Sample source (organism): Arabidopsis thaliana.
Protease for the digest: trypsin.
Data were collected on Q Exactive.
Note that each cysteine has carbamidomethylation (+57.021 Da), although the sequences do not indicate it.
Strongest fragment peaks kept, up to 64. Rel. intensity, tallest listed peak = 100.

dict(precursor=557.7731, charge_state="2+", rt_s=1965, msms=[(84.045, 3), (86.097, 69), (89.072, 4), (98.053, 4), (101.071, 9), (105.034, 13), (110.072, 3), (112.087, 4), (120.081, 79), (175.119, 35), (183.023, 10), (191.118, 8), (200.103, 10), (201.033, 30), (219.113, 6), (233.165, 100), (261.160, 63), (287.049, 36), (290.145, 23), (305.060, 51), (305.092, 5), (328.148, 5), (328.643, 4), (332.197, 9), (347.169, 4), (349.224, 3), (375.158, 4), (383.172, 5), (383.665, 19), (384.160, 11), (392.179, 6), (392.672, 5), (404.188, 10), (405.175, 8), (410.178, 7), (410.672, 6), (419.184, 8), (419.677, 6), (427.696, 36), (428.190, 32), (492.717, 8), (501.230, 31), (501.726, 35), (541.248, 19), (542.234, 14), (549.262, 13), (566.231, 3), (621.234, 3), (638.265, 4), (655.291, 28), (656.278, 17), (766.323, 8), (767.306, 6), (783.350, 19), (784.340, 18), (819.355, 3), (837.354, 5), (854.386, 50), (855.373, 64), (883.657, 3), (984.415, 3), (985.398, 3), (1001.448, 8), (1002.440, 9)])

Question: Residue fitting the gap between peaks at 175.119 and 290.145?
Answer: The gap comes to 115.026. The residue that fits is aspartate (D), residue mass 115.027.

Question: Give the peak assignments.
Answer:
y1 175.119
y2 290.145
y3 404.188
y4 541.248
y5 655.291
y5^2 328.148
y6 783.350
y6^2 392.179
y7 854.386
y7^2 427.696
y8 1001.448
y8^2 501.230
b2 261.160
b3 332.197
y5-17 638.265
y6-17 766.323
y6-18^2 383.172
y6-17^2 383.665
y7-17 837.354
y7-17^2 419.184
y8-17^2 492.717
a2 233.165
prec-17^2 549.262
int FA-28 191.118
int AQ 200.103
int FA 219.113
int FAQ 347.169
imm. Q-17 84.045
imm. L/I 86.097
imm. Q 101.071
imm. H 110.072
imm. R-17 112.087
imm. F 120.081

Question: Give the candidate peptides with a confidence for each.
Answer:
1. LFAQNHNDR: 0.99

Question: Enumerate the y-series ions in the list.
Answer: y1, y2, y3, y4, y5, y6, y7 and y8.

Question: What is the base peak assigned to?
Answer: The peak at m/z 233.165 is assigned to a2, which represents the first 2 residues (LF), charge 1+, minus CO.